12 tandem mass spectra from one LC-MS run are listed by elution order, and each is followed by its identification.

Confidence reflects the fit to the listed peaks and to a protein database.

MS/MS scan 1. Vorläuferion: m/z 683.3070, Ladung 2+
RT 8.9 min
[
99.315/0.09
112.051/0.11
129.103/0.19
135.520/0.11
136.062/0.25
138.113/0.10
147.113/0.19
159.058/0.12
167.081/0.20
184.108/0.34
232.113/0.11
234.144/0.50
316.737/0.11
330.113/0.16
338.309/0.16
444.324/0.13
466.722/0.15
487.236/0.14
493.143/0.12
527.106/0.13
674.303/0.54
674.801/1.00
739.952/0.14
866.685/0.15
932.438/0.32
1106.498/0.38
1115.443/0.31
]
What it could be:
1) QMSSPQSRDDSK	strong, 90%
Backbone bonds with an ion: 4 of 11; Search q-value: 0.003; Observed mass: 1364.599 Da
Fragment annotation:
y1 147.113
y2 234.144
y8 932.438
y8^2+ 466.722
y10 1106.498
y1-18 129.103
b3-17 330.113
b10-17 1115.443
a2 232.113
prec-18^2+ 674.303
prec-17^2+ 674.801

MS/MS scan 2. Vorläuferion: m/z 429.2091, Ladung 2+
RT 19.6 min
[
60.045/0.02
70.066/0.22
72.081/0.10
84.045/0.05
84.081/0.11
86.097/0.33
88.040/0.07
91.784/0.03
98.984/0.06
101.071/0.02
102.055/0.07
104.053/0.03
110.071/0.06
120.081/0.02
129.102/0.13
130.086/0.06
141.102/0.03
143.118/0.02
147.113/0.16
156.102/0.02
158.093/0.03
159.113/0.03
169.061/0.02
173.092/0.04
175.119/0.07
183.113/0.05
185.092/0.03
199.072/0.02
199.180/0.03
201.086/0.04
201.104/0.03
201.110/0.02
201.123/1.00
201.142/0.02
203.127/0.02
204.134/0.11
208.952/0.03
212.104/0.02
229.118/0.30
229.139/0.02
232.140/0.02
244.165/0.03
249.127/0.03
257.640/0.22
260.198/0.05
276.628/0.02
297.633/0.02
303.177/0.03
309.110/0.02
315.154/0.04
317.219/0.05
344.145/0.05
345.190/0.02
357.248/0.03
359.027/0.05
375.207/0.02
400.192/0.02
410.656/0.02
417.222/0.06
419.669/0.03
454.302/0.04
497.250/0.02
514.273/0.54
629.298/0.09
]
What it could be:
1) DLDPNAGR	very strong, 99%
Backbone bonds with an ion: 6 of 7; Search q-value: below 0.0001; Observed mass: 856.404 Da
Fragment annotation:
y1 175.119
y2 232.140
y3 303.177
y4 417.222
y5 514.273
y5^2+ 257.640
y6 629.298
y6^2+ 315.154
b2 229.118
b3 344.145
y1-17 158.093
y4-17 400.192
y5-17 497.250
y5-17^2+ 249.127
a1 88.040
a2 201.123
int. PN 212.104
imm. P 70.066
imm. L/I 86.097

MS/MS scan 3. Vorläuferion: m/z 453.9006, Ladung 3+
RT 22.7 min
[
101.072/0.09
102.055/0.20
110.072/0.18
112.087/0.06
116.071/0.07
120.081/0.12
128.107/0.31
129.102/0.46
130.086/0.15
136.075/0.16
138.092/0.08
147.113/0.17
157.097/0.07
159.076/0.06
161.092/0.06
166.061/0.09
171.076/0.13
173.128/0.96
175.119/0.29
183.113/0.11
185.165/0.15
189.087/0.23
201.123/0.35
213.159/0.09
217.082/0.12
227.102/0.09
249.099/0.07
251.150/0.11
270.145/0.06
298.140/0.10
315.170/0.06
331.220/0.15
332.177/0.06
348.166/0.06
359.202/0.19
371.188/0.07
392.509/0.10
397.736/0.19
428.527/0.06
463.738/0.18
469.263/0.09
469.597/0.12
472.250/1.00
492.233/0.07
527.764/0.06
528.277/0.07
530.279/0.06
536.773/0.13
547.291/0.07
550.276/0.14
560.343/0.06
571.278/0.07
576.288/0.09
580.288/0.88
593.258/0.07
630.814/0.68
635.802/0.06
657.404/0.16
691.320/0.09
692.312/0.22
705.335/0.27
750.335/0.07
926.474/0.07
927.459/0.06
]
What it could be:
1) VTSEPEAVSERR	very strong, 99%
Backbone bonds with an ion: 8 of 11; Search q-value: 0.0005; Observed mass: 1358.680 Da
Fragment annotation:
y1 175.119
y2 331.220
y4 547.291
y6^2+ 359.202
y8^2+ 472.250
y9^2+ 536.773
y10^2+ 580.288
y11^2+ 630.814
b2 201.123
y5-17^2+ 315.170
y8-17 926.474
y8-17^2+ 463.738
y9-18^2+ 527.764
y10-18^2+ 571.278
b2-18 183.113
b3-18 270.145
a2 173.128
int. TS-28 161.092
int. TS-18 171.076
int. TS 189.087
int. SE 217.082
int. EP 227.102
int. PEA 298.140
imm. E 102.055
imm. R-17 112.087

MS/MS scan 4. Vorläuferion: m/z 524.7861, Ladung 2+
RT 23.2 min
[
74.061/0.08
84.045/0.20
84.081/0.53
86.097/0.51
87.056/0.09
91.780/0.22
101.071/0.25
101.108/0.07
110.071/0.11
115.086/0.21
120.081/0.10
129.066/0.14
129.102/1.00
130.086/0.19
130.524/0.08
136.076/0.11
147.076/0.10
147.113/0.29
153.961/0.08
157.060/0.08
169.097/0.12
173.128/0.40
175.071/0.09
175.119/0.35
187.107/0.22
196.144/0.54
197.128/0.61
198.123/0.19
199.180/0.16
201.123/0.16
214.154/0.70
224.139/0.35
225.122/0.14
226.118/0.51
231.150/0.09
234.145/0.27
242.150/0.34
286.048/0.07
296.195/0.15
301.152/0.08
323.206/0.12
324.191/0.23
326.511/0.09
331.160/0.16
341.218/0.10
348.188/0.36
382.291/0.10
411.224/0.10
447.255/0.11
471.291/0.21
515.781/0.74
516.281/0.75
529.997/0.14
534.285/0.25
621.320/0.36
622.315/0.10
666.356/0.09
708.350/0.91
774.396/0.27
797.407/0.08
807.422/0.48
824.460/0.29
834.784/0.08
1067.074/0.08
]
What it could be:
1) QLVSSSVNSK	very strong, 99%
Backbone bonds with an ion: 8 of 9; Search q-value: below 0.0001; Observed mass: 1047.558 Da
Fragment annotation:
y1 147.113
y2 234.145
y3 348.188
y4 447.255
y5 534.285
y6 621.320
y7 708.350
y8 807.422
b2 242.150
b3 341.218
y1-18 129.102
y1-17 130.086
y3-17 331.160
b2-18 224.139
b2-17 225.122
b3-18 323.206
b3-17 324.191
b4-17 411.224
b8-18 797.407
a1 101.071
a2 214.154
prec-18^2+ 515.781
int. SS-28 147.076
int. SS-18 157.060
int. VS-18 169.097
int. SS 175.071
int. VS 187.107
int. SVN 301.152
imm. Q-17 84.045
imm. K-17 84.081
imm. L/I 86.097
imm. N 87.056
imm. K 101.108
prec-18^2+ isotope 516.281

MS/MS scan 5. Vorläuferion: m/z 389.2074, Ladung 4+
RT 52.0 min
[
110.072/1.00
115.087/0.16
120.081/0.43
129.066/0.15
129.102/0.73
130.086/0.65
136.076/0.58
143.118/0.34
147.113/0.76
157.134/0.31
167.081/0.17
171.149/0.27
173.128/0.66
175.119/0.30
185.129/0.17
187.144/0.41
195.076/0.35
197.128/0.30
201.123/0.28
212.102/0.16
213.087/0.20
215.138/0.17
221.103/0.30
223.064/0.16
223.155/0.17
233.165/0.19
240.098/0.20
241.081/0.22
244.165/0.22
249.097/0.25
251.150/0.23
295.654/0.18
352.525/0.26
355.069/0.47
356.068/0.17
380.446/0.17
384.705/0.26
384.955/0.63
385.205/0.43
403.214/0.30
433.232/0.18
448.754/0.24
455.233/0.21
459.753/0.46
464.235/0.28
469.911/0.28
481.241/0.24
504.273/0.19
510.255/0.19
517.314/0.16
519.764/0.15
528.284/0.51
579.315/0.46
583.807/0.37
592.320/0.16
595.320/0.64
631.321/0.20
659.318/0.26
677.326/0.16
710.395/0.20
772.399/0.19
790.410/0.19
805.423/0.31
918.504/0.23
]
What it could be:
1) QEIQHLFREPEK	strong, 90%
Backbone bonds with an ion: 5 of 11; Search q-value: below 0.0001; Observed mass: 1552.800 Da
Fragment annotation:
y1 147.113
y6 805.423
y6^2+ 403.214
y7 918.504
y7^2+ 459.753
y8^2+ 528.284
y8^3+ 352.525
y9^2+ 592.320
b11^3+ 469.911
y1-18 129.102
y1-17 130.086
y8-17^2+ 519.764
y9-17^2+ 583.807
b2-18 240.098
b2-17 241.081
b4-18 481.241
b10-17^2+ 631.321
prec-18^4+ 384.705
prec-17^4+ 384.955
imm. H 110.072
imm. F 120.081
prec-17^4+ isotope 385.205

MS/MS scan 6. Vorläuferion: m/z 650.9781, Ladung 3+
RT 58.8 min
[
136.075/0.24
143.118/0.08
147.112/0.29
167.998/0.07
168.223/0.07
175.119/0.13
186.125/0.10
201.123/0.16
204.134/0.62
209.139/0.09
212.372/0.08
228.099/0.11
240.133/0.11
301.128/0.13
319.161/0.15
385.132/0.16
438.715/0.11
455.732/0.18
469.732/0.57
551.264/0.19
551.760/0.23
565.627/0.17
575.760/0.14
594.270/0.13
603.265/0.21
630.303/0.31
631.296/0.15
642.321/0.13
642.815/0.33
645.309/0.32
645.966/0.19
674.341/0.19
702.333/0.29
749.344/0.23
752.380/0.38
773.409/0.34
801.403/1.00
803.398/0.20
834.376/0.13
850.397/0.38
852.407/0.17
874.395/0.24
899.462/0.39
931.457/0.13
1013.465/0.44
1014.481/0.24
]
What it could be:
1) RGQTC[Carbamidomethyl]VVHYTGMLEDGK	very strong, 99%
Backbone bonds with an ion: 10 of 16; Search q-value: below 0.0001; Observed mass: 1949.912 Da
Fragment annotation:
y1 147.112
y2 204.134
y3 319.161
y7 749.344
y8 850.397
y9 1013.465
y10^2+ 575.760
b5 603.265
b6 702.333
b7 801.403
b8^2+ 469.732
b9^2+ 551.264
b11^2+ 630.303
b15^2+ 874.395
y2-18 186.125
a6 674.341
a7 773.409
int. HY 301.128
imm. Y 136.075

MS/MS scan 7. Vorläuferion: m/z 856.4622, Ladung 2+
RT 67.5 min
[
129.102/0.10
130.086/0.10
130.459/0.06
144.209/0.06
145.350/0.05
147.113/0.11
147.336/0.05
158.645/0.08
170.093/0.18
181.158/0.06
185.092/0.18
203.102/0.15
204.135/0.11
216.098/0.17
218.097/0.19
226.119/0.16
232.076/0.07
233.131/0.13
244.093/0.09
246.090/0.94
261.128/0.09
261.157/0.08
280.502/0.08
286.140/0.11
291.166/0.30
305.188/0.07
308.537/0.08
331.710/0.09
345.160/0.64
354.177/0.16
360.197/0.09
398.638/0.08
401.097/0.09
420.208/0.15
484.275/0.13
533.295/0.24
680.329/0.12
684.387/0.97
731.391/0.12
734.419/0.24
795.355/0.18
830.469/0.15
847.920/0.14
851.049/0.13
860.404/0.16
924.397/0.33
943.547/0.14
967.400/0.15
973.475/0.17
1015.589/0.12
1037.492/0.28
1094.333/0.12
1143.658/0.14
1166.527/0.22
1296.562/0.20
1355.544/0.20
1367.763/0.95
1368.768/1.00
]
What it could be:
1) NMVPQQALVIREGEK	strong, 90%
Backbone bonds with an ion: 6 of 14; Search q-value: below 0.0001; Observed mass: 1710.910 Da
Fragment annotation:
y1 147.113
y6 731.391
y7 830.469
y8 943.547
y12 1367.763
y12^2+ 684.387
b2 246.090
b3 345.160
y1-18 129.102
y1-17 130.086
b6-18 680.329
a2 218.097
int. PQQ 354.177
y12 isotope 1368.768
Likely also present: TTTNEELEDM[Oxidation]LESGK, 2+, precursor 856.88. Ions: b2 203.102, y2 204.135, y3 291.166, y4 420.208, y5 533.295, y7 795.355, y8 924.397, y10 1166.527

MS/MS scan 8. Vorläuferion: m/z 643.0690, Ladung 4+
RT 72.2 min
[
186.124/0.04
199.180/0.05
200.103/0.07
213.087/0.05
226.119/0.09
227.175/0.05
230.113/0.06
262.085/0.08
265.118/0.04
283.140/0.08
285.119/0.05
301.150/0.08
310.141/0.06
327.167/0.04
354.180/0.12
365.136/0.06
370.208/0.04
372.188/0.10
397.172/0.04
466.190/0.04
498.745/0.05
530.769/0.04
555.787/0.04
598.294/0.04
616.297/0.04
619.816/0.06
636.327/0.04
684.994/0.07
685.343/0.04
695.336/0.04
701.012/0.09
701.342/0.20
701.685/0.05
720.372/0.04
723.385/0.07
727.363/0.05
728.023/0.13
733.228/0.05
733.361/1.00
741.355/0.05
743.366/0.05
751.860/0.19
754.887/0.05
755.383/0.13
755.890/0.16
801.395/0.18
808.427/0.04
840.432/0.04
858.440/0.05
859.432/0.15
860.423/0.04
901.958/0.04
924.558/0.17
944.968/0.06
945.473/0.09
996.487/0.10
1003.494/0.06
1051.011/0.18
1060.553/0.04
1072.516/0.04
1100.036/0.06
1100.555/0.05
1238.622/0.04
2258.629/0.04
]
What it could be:
1) ATAGAPPDSSLVTYELHSRPEQDK	very strong, 99%
Backbone bonds with an ion: 12 of 23; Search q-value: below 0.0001; Observed mass: 2568.247 Da
Fragment annotation:
y5 616.297
y7 859.432
y8 996.487
y8^2+ 498.745
y10 1238.622
y10^2+ 619.816
y11^2+ 701.342
y12^2+ 751.860
y13^2+ 801.395
y16^2+ 944.968
y18^2+ 1051.011
y18^3+ 701.012
y19^3+ 733.361
b4 301.150
b5 372.188
b21^3+ 727.363
y5-18 598.294
y6-17 755.383
y12-17^2+ 743.366
b3-18 226.119
b4-18 283.140
b5-18 354.180
int. AGA 200.103
int. PD 213.087
int. TAG 230.113
int. TY 265.118
int. PPD 310.141
int. PPDS 397.172
y16^2+ isotope 945.473

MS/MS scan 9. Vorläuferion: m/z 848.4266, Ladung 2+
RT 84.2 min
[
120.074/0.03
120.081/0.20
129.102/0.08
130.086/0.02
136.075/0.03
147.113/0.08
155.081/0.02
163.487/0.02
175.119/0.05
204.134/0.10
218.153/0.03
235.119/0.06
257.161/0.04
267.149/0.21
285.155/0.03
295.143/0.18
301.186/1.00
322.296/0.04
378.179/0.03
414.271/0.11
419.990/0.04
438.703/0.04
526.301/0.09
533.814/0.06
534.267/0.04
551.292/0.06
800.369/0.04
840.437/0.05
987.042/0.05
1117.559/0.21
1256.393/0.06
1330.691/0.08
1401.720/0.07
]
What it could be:
1) FFAGGVC[Carbamidomethyl]TTNVQIPGK	strong, 90%
Backbone bonds with an ion: 7 of 15; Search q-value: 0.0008; Observed mass: 1694.839 Da
Fragment annotation:
y1 147.113
y2 204.134
y3 301.186
y4 414.271
y10 1117.559
y13 1330.691
y14 1401.720
b2 295.143
y1-18 129.102
y1-17 130.086
a2 267.149
int. PG 155.081
int. AGGV 285.155
imm. F 120.081

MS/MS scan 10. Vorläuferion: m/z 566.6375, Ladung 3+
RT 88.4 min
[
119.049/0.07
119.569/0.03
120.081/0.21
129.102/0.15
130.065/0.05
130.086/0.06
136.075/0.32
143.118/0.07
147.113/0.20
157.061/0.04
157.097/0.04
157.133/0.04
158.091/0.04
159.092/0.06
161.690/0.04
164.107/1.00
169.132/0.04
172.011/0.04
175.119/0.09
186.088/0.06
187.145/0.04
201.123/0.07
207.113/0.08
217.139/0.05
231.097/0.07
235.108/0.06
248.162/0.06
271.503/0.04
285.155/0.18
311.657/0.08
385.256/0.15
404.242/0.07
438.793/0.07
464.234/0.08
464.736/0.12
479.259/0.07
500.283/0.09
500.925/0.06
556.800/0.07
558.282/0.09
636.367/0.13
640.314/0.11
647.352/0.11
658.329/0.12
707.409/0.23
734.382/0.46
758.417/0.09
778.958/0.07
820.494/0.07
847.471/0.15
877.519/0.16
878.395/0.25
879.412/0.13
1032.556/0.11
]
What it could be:
1) RANNTTYGLAAGLFTK	strong, 90%
Backbone bonds with an ion: 7 of 15; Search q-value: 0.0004; Observed mass: 1696.891 Da
Fragment annotation:
y1 147.113
y2 248.162
y6 636.367
y7 707.409
y8 820.494
y9 877.519
b6 658.329
b8 878.395
y1-18 129.102
y1-17 130.086
b6-18 640.314
b11-18^2+ 558.282
imm. F 120.081
imm. Y 136.075

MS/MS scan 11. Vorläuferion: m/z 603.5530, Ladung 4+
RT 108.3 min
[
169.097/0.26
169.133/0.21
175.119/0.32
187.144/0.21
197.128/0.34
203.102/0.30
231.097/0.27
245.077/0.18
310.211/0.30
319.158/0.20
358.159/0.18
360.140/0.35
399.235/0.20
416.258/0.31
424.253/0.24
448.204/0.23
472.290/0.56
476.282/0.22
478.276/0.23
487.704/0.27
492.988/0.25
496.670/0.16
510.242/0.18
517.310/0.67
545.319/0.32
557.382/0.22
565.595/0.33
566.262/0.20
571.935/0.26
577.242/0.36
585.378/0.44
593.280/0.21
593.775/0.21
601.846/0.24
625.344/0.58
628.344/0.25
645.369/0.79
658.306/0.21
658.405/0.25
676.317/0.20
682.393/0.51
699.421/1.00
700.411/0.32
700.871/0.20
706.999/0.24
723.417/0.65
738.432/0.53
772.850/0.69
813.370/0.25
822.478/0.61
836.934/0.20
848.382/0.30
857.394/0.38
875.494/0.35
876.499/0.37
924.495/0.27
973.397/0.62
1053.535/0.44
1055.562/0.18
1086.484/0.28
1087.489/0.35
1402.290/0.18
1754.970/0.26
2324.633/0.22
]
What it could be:
1) KFPVLNPATEEVIC[Carbamidomethyl]HVEEGDK	very strong, 99%
Backbone bonds with an ion: 12 of 20; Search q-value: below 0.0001; Observed mass: 2410.183 Da
Fragment annotation:
y3 319.158
y4 448.204
y5 577.242
y6 676.317
y7 813.370
y8 973.397
y9 1086.484
y10^2+ 593.280
y13^2+ 772.850
b4 472.290
b5 585.378
b6 699.421
y6-18 658.306
y15-17^2+ 848.382
b6-17 682.393
a5 557.382
int. PVL 310.211
int. EEV 358.159
int. TEE 360.140
int. PVLN 424.253
y9 isotope 1087.489

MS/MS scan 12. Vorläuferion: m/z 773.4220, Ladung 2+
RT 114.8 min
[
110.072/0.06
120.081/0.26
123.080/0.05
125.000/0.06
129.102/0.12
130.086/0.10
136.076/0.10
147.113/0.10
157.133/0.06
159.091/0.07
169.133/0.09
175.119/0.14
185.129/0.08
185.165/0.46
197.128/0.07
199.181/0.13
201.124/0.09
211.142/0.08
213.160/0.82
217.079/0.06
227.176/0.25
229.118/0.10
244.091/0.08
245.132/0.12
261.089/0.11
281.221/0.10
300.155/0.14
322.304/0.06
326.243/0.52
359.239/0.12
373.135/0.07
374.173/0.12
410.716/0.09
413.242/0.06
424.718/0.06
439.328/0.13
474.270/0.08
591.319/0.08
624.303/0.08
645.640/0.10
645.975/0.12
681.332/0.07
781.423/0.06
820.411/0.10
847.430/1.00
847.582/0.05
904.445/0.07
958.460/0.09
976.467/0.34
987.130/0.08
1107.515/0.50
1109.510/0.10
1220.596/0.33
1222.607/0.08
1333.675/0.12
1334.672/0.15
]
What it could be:
1) LVILMEPFEDALR	very strong, 99%
Backbone bonds with an ion: 8 of 12; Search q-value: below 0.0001; Observed mass: 1544.829 Da
Fragment annotation:
y1 175.119
y3 359.239
y4 474.270
y7 847.430
y8 976.467
y9 1107.515
y10 1220.596
y11 1333.675
b2 213.160
b3 326.243
b4 439.328
y8-18 958.460
a2 185.165
int. AL-28 157.133
int. AL 185.129
int. IL-28 199.181
int. IL 227.176
int. LM 245.132
int. ME 261.089
int. DAL 300.155
int. LME 374.173
imm. F 120.081
y11 isotope 1334.672

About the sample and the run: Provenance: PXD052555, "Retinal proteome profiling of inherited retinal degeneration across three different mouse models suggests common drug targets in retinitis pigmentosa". Taxon: Mus musculus. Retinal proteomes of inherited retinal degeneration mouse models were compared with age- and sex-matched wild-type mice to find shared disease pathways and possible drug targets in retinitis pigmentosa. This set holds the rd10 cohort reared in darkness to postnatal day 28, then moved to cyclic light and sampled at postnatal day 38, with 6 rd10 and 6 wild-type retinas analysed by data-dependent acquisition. Sample conditions: material: retina; genotype: wild type; health: healthy; time: postnatal day 38; setting: dark rearing to postnatal day 28, then cyclic light rearing for 9 days; sex: male. Peptides were produced with trypsin as the protease. MS/MS on Q Exactive, fragmentation by HCD.